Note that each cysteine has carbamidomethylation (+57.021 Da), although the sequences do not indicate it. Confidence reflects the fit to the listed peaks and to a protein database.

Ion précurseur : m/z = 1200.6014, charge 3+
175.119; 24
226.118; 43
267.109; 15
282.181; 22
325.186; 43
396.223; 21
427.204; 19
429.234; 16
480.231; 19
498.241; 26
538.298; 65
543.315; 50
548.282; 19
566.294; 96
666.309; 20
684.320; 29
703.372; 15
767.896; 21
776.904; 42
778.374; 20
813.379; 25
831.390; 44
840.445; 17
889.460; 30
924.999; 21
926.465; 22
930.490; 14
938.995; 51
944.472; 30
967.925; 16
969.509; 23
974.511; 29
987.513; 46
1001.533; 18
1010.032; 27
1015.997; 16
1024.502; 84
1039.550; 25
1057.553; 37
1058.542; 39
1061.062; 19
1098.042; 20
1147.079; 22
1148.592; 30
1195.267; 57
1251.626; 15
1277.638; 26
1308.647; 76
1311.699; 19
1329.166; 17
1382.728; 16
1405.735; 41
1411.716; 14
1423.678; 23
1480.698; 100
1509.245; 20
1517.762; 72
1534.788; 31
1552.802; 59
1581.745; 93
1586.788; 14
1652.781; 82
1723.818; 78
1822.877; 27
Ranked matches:
1. VTVEHPDKLEEKFPQVAATGDGPD[Dehydrated]IIFWAHDR, probability 0.80
Observed mass: 3598.782 Da
Annotated peaks:
175.119; 24 (y1)
226.118; 43 (internal-PQ)
267.109; 15 (internal-EH)
282.181; 22 (b3-H2O)
325.186; 43 (internal-PQV)
396.223; 21 (internal-PQVA)
427.204; 19 (y3)
429.234; 16 (b4)
480.231; 19 (y4-H2O)
498.241; 26 (y4)
538.298; 65 (a5)
543.315; 50 (n/a)
548.282; 19 (b5-H2O)
566.294; 96 (b5)
666.309; 20 (y5-H2O)
684.320; 29 (y5)
703.372; 15 (b12²⁺)
767.896; 21 (b13-H2O²⁺)
776.904; 42 (b13²⁺)
778.374; 20 (b7)
813.379; 25 (y6-H2O)
831.390; 44 (y6)
840.445; 17 (n/a)
889.460; 30 (b15²⁺)
924.999; 21 (n/a)
926.465; 22 (y7-H2O)
930.490; 14 (n/a)
938.995; 51 (b16²⁺)
944.472; 30 (y7)
967.925; 16 (n/a)
969.509; 23 (n/a)
974.511; 29 (b17²⁺)
987.513; 46 (n/a)
1001.533; 18 (b9-H2O)
1010.032; 27 (b18²⁺)
1015.997; 16 (y19-NH3²⁺)
1024.502; 84 (y19²⁺)
1039.550; 25 (y8-H2O)
1057.553; 37 (y8)
1058.542; 39 (n/a)
1061.062; 19 (n/a)
1098.042; 20 (y20²⁺)
1147.079; 22 (n/a)
1148.592; 30 (b10)
1195.267; 57 (n/a)
1251.626; 15 (y10)
1277.638; 26 (b11)
1308.647; 76 (y11)
1311.699; 19 (n/a)
1329.166; 17 (n/a)
1382.728; 16 (n/a)
1405.735; 41 (b12)
1411.716; 14 (y25²⁺)
1423.678; 23 (y12)
1480.698; 100 (y13)
1509.245; 20 (y27-NH3²⁺)
1517.762; 72 (y27²⁺)
1534.788; 31 (b13-H2O)
1552.802; 59 (b13)
1581.745; 93 (y14)
1586.788; 14 (n/a)
1652.781; 82 (y15)
1723.818; 78 (y16)
1822.877; 27 (y17)

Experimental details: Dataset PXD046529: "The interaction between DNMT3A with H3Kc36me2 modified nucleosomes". The biological material was derived from Homo sapiens. DNMT3A1(1-427):H3Kc36me2 nucleosome complex cross-linked with EDC/sulfo-NHS, high-MW SDS-PAGE bands excised, trypsin digested, StageTip desalted; EASY-Spray 50 cm C18 nanoLC, Orbitrap Fusion Lumos, DDA, HCD, high/high acquisition. Cleavage enzyme: trypsin. Mass spectrometer used: Orbitrap Fusion Lumos.